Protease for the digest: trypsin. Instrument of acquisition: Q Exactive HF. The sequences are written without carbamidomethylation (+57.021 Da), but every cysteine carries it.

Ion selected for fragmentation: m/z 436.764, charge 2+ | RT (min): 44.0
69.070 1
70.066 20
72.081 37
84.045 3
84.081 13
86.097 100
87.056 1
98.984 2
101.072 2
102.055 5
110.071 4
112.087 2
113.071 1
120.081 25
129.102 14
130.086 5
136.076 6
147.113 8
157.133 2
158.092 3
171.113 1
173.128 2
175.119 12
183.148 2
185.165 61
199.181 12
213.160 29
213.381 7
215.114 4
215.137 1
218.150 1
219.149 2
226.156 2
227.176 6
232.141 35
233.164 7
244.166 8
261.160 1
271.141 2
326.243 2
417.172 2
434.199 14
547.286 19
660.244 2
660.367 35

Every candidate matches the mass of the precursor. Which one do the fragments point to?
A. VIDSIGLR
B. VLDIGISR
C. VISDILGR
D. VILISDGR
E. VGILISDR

D
The b and y ion matches total 3 for A, 3 for B, 4 for C, 7 for D and 1 for E.

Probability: 95%
Identified fragments: 72.081 V immonium, 86.097 L/I immonium, 112.087 R-NH3 immonium, 158.092 y1-NH3, 175.119 y1, 185.165 a2, 199.181 internal IL-CO, 213.160 b2, 215.114 y2-NH3, 227.176 internal IL, 232.141 y2, 326.243 b3, 417.172 y4-NH3, 434.199 y4, 547.286 y5, 660.367 y6